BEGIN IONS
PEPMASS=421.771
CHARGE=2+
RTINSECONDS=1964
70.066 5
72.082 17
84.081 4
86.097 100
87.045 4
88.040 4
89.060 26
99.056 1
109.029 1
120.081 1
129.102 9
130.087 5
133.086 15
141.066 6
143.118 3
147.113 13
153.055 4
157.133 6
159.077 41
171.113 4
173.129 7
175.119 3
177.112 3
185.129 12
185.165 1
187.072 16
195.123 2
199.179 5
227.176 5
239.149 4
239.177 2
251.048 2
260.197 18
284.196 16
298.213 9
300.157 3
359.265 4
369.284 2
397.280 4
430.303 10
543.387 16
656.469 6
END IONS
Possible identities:
  DAILAVIK (confidence 0.99)
Cleavages seen: 6 of 7; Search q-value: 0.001; Taxon: Leishmania mexicana; Stretches of unproven order: D1-A2
Matched peaks: {"immonium V": 72.082, "immonium K-NH3": 84.081, "immonium L/I": 86.097, "a1": 88.040, "y1-H2O": 129.102, "y1-NH3": 130.087, "int. AV-CO": 143.118, "y1": 147.113, "int. AI-CO": 157.133, "a2": 159.077, "int. AV": 171.113, "int. AI": 185.129, "b2": 187.072, "int. IL-CO": 199.179, "int. IL": 227.176, "y2": 260.197, "int. LAV": 284.196, "int. AIL": 298.213, "b3": 300.157, "y3": 359.265, "int. ILAV": 397.280, "y4": 430.303, "y5": 543.387, "y6": 656.469}

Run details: The sample is from Leishmania mexicana MHOM/GT/2001/U1103. The sample: run type: fraction series; time: promastigote stage; material: deflagellated cell bodies; extract: detergent-soluble (1% octylglucoside supernatant); fraction: gel slice 3. The proteins had been digested by trypsin. The measurements were made on Q Exactive.